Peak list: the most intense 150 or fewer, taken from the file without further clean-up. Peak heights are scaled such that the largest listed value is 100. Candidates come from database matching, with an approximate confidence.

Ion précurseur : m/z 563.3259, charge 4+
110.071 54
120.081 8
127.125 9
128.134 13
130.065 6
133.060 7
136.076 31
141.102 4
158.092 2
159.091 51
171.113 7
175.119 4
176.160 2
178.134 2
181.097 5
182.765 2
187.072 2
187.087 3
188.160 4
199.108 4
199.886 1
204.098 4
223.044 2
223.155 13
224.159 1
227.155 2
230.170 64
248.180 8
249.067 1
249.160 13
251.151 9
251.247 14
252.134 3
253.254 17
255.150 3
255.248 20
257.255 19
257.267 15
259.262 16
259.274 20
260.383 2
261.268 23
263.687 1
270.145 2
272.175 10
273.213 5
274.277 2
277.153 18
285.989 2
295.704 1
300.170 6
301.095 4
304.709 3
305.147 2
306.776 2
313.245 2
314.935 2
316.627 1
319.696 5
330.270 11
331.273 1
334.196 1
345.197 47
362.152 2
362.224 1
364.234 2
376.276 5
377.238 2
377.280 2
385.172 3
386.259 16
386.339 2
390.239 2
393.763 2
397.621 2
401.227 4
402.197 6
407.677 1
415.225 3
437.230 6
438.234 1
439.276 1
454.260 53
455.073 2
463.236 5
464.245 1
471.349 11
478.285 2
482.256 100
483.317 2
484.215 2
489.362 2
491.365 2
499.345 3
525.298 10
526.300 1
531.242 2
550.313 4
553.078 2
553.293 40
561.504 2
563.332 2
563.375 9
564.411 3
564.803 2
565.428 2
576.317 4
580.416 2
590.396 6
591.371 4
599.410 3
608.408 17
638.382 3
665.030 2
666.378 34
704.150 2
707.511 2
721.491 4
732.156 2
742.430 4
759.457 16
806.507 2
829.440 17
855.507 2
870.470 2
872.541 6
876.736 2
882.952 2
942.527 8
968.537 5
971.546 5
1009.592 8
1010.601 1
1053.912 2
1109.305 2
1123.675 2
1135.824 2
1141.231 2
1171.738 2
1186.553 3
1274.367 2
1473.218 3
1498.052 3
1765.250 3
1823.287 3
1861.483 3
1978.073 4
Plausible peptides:
#1 [+229.1629]-DHALYLWIHLK[+229.1629]PTAN [99%]
PTMs: a TMT 6/10/11-plex tag on the N-terminus and a TMT 6/10/11-plex tag on K11
Formula: C101[13C]8H166N24[15N]2O25
Theoretical neutral mass: 2249.2727 Da
Error: +0.8 ppm
Cleavages seen: 13 of 14
Protein match: Dyp-type peroxidase C-terminal domain-containing protein (MGAL_10B038734, A0A8B6GYJ9)
Protein positions: 92-106
Organism: Mytilus galloprovincialis
Observed mass: 2249.274 Da
Labelled peaks: 110.071 [imm(H)], 127.125 [reporter], 128.134 [reporter], 133.060 [y1], 136.076 [imm(Y)], 159.091 [imm(W)], 171.113 [PT-CO internal], 181.097 [PT-H2O internal], 187.072 [y2-NH3], 199.108 [PT internal], 204.098 [y2], 223.155 [IH-CO internal], 224.159 [IH-CO internal isotope], 230.170 [intact tag], 251.151 [IH internal], 252.134 [PTA-H2O internal], 270.145 [PTA internal], 272.175 [LW-CO internal], 277.153 [b3²⁺], 300.170 [LW internal], 305.147 [y3], 345.197 [b1], 364.234 [IHL internal], 385.172 [y4-NH3], 390.239 [LYL internal], 402.197 [y4], 415.225 [b5²⁺], 437.230 [WIH internal], 438.234 [WIH internal isotope], 454.260 [a2], 463.236 [YLW internal], 471.349 [LK[+229.1629] internal], 482.256 [b2], 525.298 [a3], 526.300 [a3 isotope], 550.313 [LWIH internal], 553.293 [b3], 576.317 [LYLW internal], 608.408 [HLK[+229.1629] internal], 638.382 [a4], 666.378 [b4], 721.491 [IHLK[+229.1629] internal], 742.430 [y5-NH3], 759.457 [y5], 829.440 [b5], 855.507 [y6-NH3], 872.541 [y6], 942.527 [b6], 1009.592 [y7], 1010.601 [y7 isotope]

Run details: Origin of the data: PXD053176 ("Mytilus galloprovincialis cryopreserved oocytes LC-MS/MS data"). The sample under study is from Mytilus galloprovincialis. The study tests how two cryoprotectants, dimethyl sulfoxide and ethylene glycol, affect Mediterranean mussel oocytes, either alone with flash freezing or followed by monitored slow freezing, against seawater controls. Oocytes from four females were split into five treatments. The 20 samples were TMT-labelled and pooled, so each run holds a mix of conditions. Sample details: material: oocytes; multiplexed conditions: seawater control, DMSO 1.5 M, ethylene glycol 1.5 M, each cryoprotectant with flash freezing or monitored slow freezing; fraction: 8. Enzymatic digestion was performed using trypsin. The mass spectrometer was LTQ Orbitrap Elite.